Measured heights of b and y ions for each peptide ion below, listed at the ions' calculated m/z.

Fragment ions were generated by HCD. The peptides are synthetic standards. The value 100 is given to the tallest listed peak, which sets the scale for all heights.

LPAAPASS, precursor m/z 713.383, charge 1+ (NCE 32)
193.082,4 y2
211.144,13 b2
264.119,4 y3
282.181,39 b3
353.218,46 b4
361.172,100 y4
432.209,20 y5
521.308,8 b6
600.299,18 y7
608.340,4 b7

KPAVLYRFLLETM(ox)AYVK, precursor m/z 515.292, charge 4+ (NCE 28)
147.113,29 y1
226.155,5 b2
246.181,16 y2
314.162,7 y5(2+)
364.686,22 y6(2+)
396.261,7 b4
409.245,20 y3
414.758,7 b7(2+)
480.282,69 y4
488.292,22 b8(2+)
544.834,100 b9(2+)
601.376,89 b10(2+)
638.018,16 b16(3+)
665.898,73 b11(2+)
672.408,4 b6
716.422,18 b12(2+)
728.365,33 y6
775.408,4 y12(2+)
789.939,5 b13(2+)
825.458,4 b14(2+)
857.407,7 y7

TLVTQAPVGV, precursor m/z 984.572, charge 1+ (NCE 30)
118.086,2 y1
215.139,22 b2
274.176,7 y3
314.207,21 b3
371.229,100 y4
415.255,12 b4
442.266,48 y5
543.314,9 b5
570.325,5 y6
614.351,44 b6
671.372,3 y7
711.404,5 b7

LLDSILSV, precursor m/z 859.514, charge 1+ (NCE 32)
205.118,6 y2
227.175,45 b2
318.202,5 y3
342.202,34 b3
429.234,100 b4
542.318,43 b5
655.403,4 b6